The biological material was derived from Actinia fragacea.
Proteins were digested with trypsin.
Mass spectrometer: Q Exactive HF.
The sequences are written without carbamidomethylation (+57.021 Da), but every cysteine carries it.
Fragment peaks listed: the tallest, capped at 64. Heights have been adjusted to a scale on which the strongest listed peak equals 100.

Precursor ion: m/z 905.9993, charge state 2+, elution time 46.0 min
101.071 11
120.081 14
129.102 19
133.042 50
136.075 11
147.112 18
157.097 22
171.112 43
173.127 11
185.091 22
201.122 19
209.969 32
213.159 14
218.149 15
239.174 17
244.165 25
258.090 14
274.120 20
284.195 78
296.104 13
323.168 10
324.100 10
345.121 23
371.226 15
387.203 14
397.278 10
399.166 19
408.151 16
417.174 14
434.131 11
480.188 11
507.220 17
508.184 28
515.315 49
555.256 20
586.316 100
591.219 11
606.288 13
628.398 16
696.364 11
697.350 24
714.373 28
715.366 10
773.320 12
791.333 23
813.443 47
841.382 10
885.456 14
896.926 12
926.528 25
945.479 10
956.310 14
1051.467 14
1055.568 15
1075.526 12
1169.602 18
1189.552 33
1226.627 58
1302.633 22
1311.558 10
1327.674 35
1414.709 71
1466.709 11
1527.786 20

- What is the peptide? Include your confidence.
  VAILSTGNEIVQPTGSPK
Probability correct: 99%

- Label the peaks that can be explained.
  101.071 -> imm(Q), 129.102 -> y1-H2O, 147.112 -> y1, 157.097 -> internal SP-CO, 171.112 -> b2, 173.127 -> internal LS-CO, 185.091 -> internal SP, 201.122 -> internal LS, 213.159 -> internal IV, 244.165 -> y2, 284.195 -> b3, 397.278 -> b4, 586.316 -> y6, 696.364 -> y7-H2O, 697.350 -> y7-NH3, 714.373 -> y7, 813.443 -> y8, 885.456 -> b9, 926.528 -> y9, 1055.568 -> y10, 1169.602 -> y11, 1226.627 -> y12, 1327.674 -> y13, 1414.709 -> y14, 1527.786 -> y15

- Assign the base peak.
  mz=586.316; ion=y6; description=the last 6 residues (PTGSPK), charge 1+

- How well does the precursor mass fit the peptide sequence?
  Since the calculated m/z is 905.9991, the error works out to +0.2 ppm.